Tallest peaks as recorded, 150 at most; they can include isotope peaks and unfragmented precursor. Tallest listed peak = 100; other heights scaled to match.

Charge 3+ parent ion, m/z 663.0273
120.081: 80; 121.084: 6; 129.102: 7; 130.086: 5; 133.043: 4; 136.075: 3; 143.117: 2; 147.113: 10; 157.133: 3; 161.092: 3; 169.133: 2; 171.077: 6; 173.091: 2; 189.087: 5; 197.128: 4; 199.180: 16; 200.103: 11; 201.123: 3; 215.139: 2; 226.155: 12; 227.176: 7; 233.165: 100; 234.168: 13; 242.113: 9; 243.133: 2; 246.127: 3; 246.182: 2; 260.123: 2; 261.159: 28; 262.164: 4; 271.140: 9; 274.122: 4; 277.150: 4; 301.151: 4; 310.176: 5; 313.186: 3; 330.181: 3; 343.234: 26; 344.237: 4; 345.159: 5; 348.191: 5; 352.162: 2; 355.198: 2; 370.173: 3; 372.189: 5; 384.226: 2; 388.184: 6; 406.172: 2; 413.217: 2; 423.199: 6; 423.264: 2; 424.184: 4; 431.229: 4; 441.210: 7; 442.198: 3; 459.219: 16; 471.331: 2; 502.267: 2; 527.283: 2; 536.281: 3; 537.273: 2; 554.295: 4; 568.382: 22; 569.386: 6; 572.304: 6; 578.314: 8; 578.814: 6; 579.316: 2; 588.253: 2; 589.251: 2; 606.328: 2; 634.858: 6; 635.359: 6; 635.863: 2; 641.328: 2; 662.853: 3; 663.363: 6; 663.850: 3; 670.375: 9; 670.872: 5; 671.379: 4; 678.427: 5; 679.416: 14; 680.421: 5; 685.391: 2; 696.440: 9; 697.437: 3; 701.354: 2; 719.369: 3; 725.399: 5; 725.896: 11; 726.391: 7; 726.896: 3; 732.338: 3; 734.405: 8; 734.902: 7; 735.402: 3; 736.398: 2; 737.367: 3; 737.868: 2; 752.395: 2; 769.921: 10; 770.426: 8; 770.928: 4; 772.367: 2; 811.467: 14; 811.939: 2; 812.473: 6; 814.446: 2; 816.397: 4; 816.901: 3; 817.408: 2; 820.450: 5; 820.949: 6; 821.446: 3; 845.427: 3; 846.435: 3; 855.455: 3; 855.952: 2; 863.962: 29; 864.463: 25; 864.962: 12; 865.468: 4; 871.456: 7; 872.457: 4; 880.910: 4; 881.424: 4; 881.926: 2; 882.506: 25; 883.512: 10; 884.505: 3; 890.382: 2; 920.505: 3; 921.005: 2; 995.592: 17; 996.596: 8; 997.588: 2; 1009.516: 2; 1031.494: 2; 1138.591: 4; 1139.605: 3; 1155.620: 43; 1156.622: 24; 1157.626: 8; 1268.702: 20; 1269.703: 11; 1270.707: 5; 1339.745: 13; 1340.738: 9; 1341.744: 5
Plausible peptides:
#1 FLSTAQAIC(cam)LADQPKPVK - 99%
Chemical formula: C89H147N23O26S | Theoretical neutral mass: 1986.0608 Da | Precursor mass error: -0.4 ppm | Cleavages seen: 17 of 17 | Observed mass: 1986.060 Da
Fragment ions:
- imm(F), 120.081
- imm(F) iso1, 121.084
- y1-H2O+, 129.102
- y1-NH3+, 130.086
- imm(C(cam)), 133.043
- y1+, 147.113
- ST-CO internal, 161.092
- PV-CO internal, 169.133
- ST-H2O internal, 171.077
- TA internal, 173.091
- ST internal, 189.087
- PV internal, 197.128
- AQ internal, 200.103
- LS internal, 201.123
- PK internal, 226.155
- a2+, 233.165
- a2+ iso1, 234.168
- STA-H2O internal, 242.113
- IC(cam)-CO internal, 246.127
- y2+, 246.182
- STA internal, 260.123
- b2+, 261.159
- b2+ iso1, 262.164
- AQA internal, 271.140
- IC(cam) internal, 274.122
- TAQ internal, 301.151
- QAI internal, 313.186
- b3-H2O+, 330.181
- y3+, 343.234
- y3+ iso1, 344.237
- AIC(cam) internal, 345.159
- b3+, 348.191
- TAQA internal, 372.189
- AQAI internal, 384.226
- STAQ internal, 388.184
- b4-H2O+, 431.229
- y4+, 471.331
- b5-H2O+, 502.267
- y5+, 568.382
- y5+ iso1, 569.386
- y10++, 578.314
- y10++ iso1, 578.814
- y10++ iso2, 579.316
- y11++, 634.858
- y11++ iso1, 635.359
- y11++ iso2, 635.863
- y12++, 670.375
- y12++ iso1, 670.872
- y12++ iso2, 671.379
- y6-NH3+, 679.416
- y6-NH3+ iso1, 680.421
- y6+, 696.440
- b7-H2O+, 701.354
- b7+, 719.369
- y13-H2O++, 725.399
- y13-NH3++, 725.896
- y13++, 734.405
- y13++ iso1, 734.902
- y13++ iso2, 735.402
- y14++, 769.921
- y14++ iso1, 770.426
- y14++ iso2, 770.928
- y7+, 811.467
- y15-NH3++, 811.939
- y7+ iso1, 812.473
- b8-H2O+, 814.446
- y15++, 820.450
- y15++ iso1, 820.949
- y15++ iso2, 821.446
- y16-NH3++, 855.455
- y16-NH3++ iso1, 855.952
- y16++, 863.962
- y16++ iso1, 864.463
- y16++ iso2, 864.962
- y16++ iso3, 865.468
- b16++, 871.456
- y8+, 882.506
- y8+ iso1, 883.512
- y17++, 920.505
- y17++ iso1, 921.005
- y9+, 995.592
- y9+ iso1, 996.596
- y10-NH3+, 1138.591
- y10+, 1155.620
- y10+ iso1, 1156.622
- y10+ iso2, 1157.626
- y11+, 1268.702
- y11+ iso1, 1269.703
- y11+ iso2, 1270.707
- y12+, 1339.745
- y12+ iso1, 1340.738
- y12+ iso2, 1341.744

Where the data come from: Sample details: run type: standard. Fragmentation used: HCD. These are synthetic peptides, not a digest.